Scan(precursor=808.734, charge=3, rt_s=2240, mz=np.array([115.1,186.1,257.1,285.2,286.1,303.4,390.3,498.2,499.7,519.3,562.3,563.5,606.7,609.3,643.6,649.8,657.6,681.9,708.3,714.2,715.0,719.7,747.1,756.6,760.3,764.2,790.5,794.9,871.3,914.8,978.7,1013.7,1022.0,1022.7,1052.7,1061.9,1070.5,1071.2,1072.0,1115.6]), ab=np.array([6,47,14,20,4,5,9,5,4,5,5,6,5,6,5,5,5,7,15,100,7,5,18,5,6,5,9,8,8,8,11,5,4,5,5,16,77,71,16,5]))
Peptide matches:
- [Carbamyl]-AAVPSGASTGAHEAVELRDGDKSR (prob. 40%)
Marked peaks:
b1 115.1
b2 186.1
a3 257.1
b3 285.2
y3 390.3
y5 562.3
y20^3 681.9
y21^3 714.2
y22^3 747.1
y13^2 756.6
y16^2 871.3
y17^2 914.8
y19^2 978.7
y20^2 1022.0
y21-H2O^2 or y21-NH3^2 1061.9
y21^2 1070.5

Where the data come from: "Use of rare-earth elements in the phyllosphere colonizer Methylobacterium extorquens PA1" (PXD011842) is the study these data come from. The biological source of the sample is Methylorubrum extorquens PA1. The sample: strain: PA1; material: bacterial cells. Proteins were digested with trypsin. How were the spectra acquired? On Orbitrap Fusion, using HCD. The fragment scans are low resolution (about ±0.5 m/z).